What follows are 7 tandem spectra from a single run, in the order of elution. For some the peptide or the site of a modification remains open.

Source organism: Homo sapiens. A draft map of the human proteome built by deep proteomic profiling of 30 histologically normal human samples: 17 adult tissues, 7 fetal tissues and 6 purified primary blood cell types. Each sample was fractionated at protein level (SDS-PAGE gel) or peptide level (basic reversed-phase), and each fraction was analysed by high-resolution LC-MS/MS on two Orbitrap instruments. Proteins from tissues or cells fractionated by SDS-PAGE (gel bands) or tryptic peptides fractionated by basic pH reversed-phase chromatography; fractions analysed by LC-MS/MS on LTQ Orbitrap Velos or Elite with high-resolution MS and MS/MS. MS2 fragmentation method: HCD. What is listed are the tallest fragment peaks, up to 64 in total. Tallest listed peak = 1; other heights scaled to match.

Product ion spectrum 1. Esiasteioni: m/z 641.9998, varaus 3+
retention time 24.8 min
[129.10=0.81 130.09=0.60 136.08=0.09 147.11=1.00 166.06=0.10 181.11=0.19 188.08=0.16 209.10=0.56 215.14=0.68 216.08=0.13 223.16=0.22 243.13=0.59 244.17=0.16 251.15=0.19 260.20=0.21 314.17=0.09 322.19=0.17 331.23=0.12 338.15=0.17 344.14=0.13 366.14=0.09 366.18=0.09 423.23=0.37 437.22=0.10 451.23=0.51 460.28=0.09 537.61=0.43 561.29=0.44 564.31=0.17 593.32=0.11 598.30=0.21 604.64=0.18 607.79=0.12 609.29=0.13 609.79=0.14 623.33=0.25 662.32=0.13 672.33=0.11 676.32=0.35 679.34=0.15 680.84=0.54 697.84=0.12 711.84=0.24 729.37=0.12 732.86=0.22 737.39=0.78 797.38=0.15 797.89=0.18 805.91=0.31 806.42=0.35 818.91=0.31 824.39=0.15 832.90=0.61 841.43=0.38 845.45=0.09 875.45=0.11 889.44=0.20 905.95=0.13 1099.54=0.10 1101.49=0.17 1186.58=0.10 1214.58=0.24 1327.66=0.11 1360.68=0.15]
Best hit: LEAHIDSANKNRDEAIK
Match confidence: 99%
Other possibilities: none close
Calculated monoisotopic mass: 1922.9810 Da
Precursor mass error: -1.8 ppm
Backbone bonds with an ion: 11 of 16
Protein match: Myosin-9 (MYH9, P35579)
Position in protein: 1622-1638
Species: Homo sapiens
Order not fixed by the main ion series: S7-K10, N11-D13
Peaks accounted for: y1+ 147.11, y1-H2O+ 129.10, y13++ 737.39, a2+ 215.14, b15++ 832.90, y1-NH3+ 130.09, b2+ 243.13, int. AH 209.10, y12++ 680.84, b4+ 451.23, y15+++ 561.29, y14+++ 537.61, y15++ 841.43, a4+ 423.23, y14++ isotope 806.42, y14++ 805.91, y11++ 623.33, b13++ 732.86, int. HI-CO 223.16, y2+ 260.20, b16++ 889.44, int. HI 251.15, int. AH-CO 181.11, b14++ isotope 797.89, int. EAH 338.15, b5+ 564.31, int. AHI 322.19, y12+ 1360.68, b15-NH3++ 824.39, b6+ 679.34, b14++ 797.38, y16++ 905.95, y3+ 331.23, y12-NH3++ 672.33, int. AHID 437.22, y7+ 845.45, b3+ 314.17, int. HID 366.18, y4+ 460.28

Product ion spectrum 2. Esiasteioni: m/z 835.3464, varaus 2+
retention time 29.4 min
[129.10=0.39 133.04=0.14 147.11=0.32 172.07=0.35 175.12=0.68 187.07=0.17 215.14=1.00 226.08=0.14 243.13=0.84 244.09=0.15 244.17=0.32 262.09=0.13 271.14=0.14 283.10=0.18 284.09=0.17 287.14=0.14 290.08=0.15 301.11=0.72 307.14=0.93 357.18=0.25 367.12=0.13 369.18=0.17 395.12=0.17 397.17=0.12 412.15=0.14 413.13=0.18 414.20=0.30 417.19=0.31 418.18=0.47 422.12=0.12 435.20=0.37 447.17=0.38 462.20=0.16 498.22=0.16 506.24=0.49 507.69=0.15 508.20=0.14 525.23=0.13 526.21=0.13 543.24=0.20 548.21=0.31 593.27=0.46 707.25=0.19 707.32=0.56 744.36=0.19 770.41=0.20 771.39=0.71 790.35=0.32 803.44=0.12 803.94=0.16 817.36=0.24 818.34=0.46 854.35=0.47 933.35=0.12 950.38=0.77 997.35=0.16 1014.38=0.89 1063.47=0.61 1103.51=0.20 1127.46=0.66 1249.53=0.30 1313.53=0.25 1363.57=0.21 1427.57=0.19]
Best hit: LENGELC(+57.02)M(+15.99)NSAQC(+57.02)K
Match confidence: 90%
Other possibilities: none close
Calculated monoisotopic mass: 1668.6906 Da
Precursor mass error: -7.4 ppm
Backbone bonds with an ion: 12 of 13
Protein match: Colipase (CLPS, P04118)
Position in protein: 28-41
Species: Homo sapiens
Order not fixed by the main ion series: L1-E2
Peaks accounted for: a2+ 215.14, y2+ 307.14, y8+ 1014.38, b2+ 243.13, y8-CH4SO+ 950.38, int. ENG 301.11, y9+ 1127.46, y9-CH4SO+ 1063.47, y6+ 707.32, y4+ 506.24, y3-NH3+ 418.18, y7+ 854.35, y5+ 593.27, y1-H2O+ 129.10, int. SAQC(+57.02) 447.17, y3+ 435.20, int. NG 172.07, y7-CH4SO+ 790.35, y1+ 147.11, y3-H2O+ 417.19, b4+ 414.20, y11-CH4SO+ 1249.53, y11+ 1313.53, b3+ 357.18, b12+ 1363.57, b5+ 543.24, y12+ 1427.57, int. ENG-H2O 283.10, int. GE 187.07, y8-NH3+ 997.35, int. EN 244.09, y8++ 507.69, int. EN-H2O 226.08, int. SAQ 287.14, immonium C(cam) 133.04, b5-NH3+ 526.21, b5-H2O+ 525.23, int. M(+15.99)N 262.09, b4-NH3+ 397.17, int. C(+57.02)M(+15.99)N 422.12

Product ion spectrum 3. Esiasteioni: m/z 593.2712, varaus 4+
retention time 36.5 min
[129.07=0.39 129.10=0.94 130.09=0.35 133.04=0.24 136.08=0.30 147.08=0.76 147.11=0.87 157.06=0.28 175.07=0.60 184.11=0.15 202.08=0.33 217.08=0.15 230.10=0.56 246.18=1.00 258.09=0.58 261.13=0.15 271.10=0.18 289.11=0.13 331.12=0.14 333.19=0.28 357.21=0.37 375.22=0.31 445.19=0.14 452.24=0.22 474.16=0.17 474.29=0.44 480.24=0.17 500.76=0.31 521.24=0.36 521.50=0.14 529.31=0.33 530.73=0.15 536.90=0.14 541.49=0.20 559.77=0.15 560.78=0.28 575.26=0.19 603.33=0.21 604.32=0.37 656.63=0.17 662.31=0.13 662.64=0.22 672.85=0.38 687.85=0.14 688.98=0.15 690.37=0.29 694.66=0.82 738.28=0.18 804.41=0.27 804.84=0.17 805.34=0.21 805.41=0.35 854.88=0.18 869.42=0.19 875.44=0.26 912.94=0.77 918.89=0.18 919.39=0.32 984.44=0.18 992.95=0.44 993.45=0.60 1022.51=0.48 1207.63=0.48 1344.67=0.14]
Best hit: SSNPC(+57.02)SETYHGKFANSEVEVK
Match confidence: 99%
Other possibilities: none close
Calculated monoisotopic mass: 2369.0594 Da
Precursor mass error: -1.6 ppm
Backbone bonds with an ion: 16 of 20
Protein match: Carboxypeptidase A1 (CPA1, P15085)
Position in protein: 267-287
Species: Homo sapiens
Order not fixed by the main ion series: E7-Y9, G11-K12
Peaks accounted for: y2+ 246.18, y1-H2O+ 129.10, y1+ 147.11, y18+++ 694.66, y16++ 912.94, a2+ 147.08, y17++ isotope 993.45, b2+ 175.07, int. PC(+57.02) 258.09, int. PC(+57.02)-CO 230.10, y9+ 1022.51, y11+ 1207.63, y17++ 992.95, y4+ 474.29, y12++ 672.85, y3-H2O+ 357.21, y11++ 604.32, y18++++ 521.24, y1-NH3+ 130.09, int. SN 202.08, y3+ 375.22, immonium Y 136.08, y6+ 690.37, int. GKF 333.19, b2-H2O+ 157.06, y7+ 804.41, y8+ 875.44, immonium C(cam) 133.04, y17+++ isotope 662.64, y5+ 603.33, y15++ 869.42, int. PC(+57.02)SETY 738.28, b3-H2O+ 271.10, y17-NH3++ 984.44, int. PC(+57.02)SE 474.16, int. SE 217.08, int. SEVE 445.19, int. NSE 331.12, y18++++ isotope 521.50, b3+ 289.11, y17+++ 662.31

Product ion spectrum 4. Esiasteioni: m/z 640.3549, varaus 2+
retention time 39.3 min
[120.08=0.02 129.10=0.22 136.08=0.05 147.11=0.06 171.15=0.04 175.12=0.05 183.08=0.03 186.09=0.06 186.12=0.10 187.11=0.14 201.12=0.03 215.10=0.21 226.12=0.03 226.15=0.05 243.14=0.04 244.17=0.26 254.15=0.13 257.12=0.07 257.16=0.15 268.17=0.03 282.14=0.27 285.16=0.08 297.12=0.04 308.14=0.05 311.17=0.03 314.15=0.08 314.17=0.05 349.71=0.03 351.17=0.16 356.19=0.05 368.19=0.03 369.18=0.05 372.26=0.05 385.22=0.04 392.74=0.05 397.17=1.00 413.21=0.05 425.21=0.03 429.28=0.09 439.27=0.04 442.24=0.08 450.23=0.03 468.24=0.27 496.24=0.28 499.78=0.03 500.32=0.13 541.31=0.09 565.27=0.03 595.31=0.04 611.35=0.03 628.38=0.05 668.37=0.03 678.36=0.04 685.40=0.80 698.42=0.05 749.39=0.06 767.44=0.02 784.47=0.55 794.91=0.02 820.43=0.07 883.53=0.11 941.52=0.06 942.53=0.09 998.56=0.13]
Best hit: (-17.03)-QAVDVVGQAGKPK
Match confidence: 99%
Other possibilities: none close
Calculated monoisotopic mass: 1278.6932 Da
Precursor mass error: +1.6 ppm
Backbone bonds with an ion: 11 of 12
Protein match: 26S proteasome non-ATPase regulatory subunit 2 (PSMD2, Q13200)
Position in protein: 848-860
Species: Homo sapiens
Order not fixed by the main ion series: Q1-A2
Peaks accounted for: b4+ 397.17, y7+ 685.40, y8+ 784.47, b5+ 496.24, b3+ 282.14, a5+ 468.24, y2+ 244.17, y1-H2O+ 129.10, int. VD 215.10, int. AGK 257.16, int. VD-CO 187.11, y5+ 500.32, y10+ 998.56, a3+ 254.15, y9+ 883.53, int. GK 186.12, y4+ 429.28, int. GQAG 314.15, int. VGQ 285.16, int. GQA 257.12, y1+ 147.11, int. GQ 186.09, y2-H2O+ 226.15, int. VDV 314.17, int. VGQA 356.19, a4+ 369.18, y8++ 392.74, y3+ 372.26, y6+ 628.38, int. QAGK 385.22, b6+ 595.31, y7-NH3+ 668.37, y6-NH3+ 611.35, y10++ 499.78, b2+ 183.08, y8-NH3+ 767.44

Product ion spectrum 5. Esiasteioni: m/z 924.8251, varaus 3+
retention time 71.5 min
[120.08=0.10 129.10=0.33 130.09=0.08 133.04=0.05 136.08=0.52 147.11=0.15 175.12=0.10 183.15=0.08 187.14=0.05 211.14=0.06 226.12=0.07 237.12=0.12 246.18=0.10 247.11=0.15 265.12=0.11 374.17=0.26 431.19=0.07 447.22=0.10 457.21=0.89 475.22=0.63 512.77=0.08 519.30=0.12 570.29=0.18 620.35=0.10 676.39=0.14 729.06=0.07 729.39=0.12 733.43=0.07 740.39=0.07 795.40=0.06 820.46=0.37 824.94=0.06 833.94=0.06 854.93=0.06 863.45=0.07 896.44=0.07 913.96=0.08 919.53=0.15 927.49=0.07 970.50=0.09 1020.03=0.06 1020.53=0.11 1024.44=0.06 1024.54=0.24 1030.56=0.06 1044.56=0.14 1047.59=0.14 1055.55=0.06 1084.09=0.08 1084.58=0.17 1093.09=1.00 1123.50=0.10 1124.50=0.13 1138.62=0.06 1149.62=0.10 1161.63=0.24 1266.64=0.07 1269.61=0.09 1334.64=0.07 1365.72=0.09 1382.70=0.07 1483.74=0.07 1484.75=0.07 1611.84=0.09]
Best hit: (-17.03)-QVYTLPPSRDELTKNQVSLTC(+57.02)LVK
Match confidence: 99%
Other possibilities: none close
Calculated monoisotopic mass: 2771.4528 Da
Precursor mass error: +0.3 ppm
Backbone bonds with an ion: 16 of 23
Order not fixed by the main ion series: Q1-Y3, P7-E11, C21-L22
Peaks accounted for: y19++ 1093.09, b4-H2O+ 457.21, b4+ 475.22, immonium Y 136.08, y7+ 820.46, y1-H2O+ 129.10, b3+ 374.17, y10+ 1161.63, b5-H2O+ 570.29, y19-NH3++ 1084.58, int. YT-H2O 247.11, y1+ 147.11, y8+ 919.53, y18++ 1044.56, y9+ 1047.59, int. YT-CO 237.12, y4+ 519.30, b18++ 1020.53, int. YT 265.12, a4+ 447.22, y5+ 620.35, y2+ 246.18, y20++ 1149.62, b14+ 1611.84, b11+ 1269.61, y1-NH3+ 130.09, int. LP-CO 183.15, y19-H2O++ 1084.09, y6+ 733.43, b13+ isotope 1484.75, b12+ 1382.70, b15++ 863.45, b13+ 1483.74, y9-NH3+ 1030.56, b15-NH3++ 854.93, int. LP 211.14, immonium C(cam) 133.04

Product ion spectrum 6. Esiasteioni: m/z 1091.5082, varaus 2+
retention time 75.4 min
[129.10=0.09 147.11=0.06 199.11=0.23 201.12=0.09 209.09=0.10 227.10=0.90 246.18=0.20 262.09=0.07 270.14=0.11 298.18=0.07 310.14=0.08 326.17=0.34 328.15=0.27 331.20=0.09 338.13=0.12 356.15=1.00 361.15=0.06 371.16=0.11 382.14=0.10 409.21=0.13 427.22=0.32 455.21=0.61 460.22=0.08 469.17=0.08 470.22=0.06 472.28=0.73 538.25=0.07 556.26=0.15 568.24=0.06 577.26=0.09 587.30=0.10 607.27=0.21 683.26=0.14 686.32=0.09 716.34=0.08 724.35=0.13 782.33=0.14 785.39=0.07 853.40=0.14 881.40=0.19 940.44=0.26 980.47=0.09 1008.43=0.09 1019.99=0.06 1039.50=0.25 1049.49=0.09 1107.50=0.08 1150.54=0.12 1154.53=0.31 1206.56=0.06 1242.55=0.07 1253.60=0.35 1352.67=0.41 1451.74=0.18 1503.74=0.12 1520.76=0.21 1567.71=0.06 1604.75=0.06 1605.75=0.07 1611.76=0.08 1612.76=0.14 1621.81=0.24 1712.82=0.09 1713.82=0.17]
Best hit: (+43.01)-TPEVTC(+57.02)VVVDVSHEDPEVQ
Match confidence: 60%
Other possibilities: none close
Peaks accounted for: y4-NH3+ 455.21, y14+ isotope 1612.76, b3+ 371.16, y14+ 1611.76, b4+ 470.22

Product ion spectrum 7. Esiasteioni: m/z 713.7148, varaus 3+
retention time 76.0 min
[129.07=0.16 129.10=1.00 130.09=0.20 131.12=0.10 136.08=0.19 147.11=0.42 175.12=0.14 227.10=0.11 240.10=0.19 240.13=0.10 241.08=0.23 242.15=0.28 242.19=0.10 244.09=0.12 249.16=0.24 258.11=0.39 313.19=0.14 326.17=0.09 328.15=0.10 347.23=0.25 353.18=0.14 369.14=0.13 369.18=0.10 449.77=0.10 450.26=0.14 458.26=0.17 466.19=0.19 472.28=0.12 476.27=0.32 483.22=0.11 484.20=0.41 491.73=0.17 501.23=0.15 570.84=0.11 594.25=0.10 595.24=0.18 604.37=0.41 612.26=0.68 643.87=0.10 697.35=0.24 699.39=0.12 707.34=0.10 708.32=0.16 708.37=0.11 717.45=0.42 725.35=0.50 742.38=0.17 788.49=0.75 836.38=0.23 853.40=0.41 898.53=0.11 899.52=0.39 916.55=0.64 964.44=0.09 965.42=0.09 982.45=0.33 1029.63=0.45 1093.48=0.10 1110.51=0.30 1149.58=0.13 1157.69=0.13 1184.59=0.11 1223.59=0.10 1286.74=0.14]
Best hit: (-17.03)-QEKDQLQEQLQALKESLK
Match confidence: 99%
Other possibilities: none close
Calculated monoisotopic mass: 2138.1219 Da
Precursor mass error: +0.3 ppm
Backbone bonds with an ion: 15 of 17
Protein match: Nuclear mitotic apparatus protein 1 (NUMA1, Q14980)
Position in protein: 695-712
Species: Homo sapiens
Order not fixed by the main ion series: Q1-E2, S16-L17
Peaks accounted for: y1-H2O+ 129.10, y7+ 788.49, b5+ 612.26, y8+ 916.55, b6+ 725.35, y9+ 1029.63, y6+ 717.45, y1+ 147.11, b4+ 484.20, b7+ 853.40, y5+ 604.37, int. QE 258.11, y8-NH3+ 899.52, b8+ 982.45, y4+ 476.27, b9+ 1110.51, int. QL 242.15, y3+ 347.23, a6+ 697.35, b7-NH3+ 836.38, b2+ 241.08, y1-NH3+ 130.09, b4-H2O+ 466.19, int. QE-H2O 240.10, b5-NH3+ 595.24, b8++ 491.73, y4-H2O+ 458.26, b6-NH3+ 708.32, int. EKDQ 501.23, int. LQA 313.19, y11+ 1286.74, y8-NH3++ 450.26, y10+ 1157.69, y12-NH3++ 699.39, int. DQ 244.09, y10-NH3++ 570.84, b8-NH3++ 483.22, y8-H2O+ 898.53, b9-NH3+ 1093.48, y2-H2O+ 242.19, y8-H2O++ 449.77, b5-H2O+ 594.25, b10+ 1223.59, y11++ 643.87, b6-H2O+ 707.34, b3+ 369.18, b8-NH3+ 965.42, b8-H2O+ 964.44